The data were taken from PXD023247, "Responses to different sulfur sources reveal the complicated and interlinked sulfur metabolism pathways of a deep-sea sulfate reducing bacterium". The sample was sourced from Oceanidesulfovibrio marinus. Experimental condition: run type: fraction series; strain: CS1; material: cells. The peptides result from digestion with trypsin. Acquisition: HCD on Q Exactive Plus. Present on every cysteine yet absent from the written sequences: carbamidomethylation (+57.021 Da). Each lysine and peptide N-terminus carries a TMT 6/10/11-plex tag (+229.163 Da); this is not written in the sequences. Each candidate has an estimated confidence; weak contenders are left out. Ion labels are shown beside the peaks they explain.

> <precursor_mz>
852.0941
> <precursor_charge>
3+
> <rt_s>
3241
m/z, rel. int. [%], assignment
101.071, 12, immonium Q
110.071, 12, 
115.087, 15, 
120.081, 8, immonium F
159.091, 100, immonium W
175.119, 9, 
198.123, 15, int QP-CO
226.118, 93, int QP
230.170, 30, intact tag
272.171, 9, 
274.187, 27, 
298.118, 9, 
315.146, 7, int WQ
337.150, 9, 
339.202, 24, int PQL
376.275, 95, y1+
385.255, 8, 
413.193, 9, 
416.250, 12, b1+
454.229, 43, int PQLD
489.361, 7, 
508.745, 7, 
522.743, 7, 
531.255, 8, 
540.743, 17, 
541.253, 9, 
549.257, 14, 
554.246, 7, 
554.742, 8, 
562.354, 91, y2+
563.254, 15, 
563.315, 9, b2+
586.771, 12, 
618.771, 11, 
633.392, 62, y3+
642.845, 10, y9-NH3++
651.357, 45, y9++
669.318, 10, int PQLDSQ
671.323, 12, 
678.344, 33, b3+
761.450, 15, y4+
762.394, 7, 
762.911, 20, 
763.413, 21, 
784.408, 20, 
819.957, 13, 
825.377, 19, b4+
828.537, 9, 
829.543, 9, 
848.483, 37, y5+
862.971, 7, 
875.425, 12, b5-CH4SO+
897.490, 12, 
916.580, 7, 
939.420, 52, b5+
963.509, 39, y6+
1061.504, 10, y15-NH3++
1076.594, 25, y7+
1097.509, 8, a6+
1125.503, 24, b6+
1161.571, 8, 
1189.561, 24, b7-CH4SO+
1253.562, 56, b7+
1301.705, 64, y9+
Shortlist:
* WFDM(ox)NWQPQLDSQAWK	confident
Modified residues: oxidation on M4
Chemical formula: C113[13C]8H170N26[15N]2O31S
Calculated monoisotopic mass: 2553.2517 Da
Observed mass: 2553.260 Da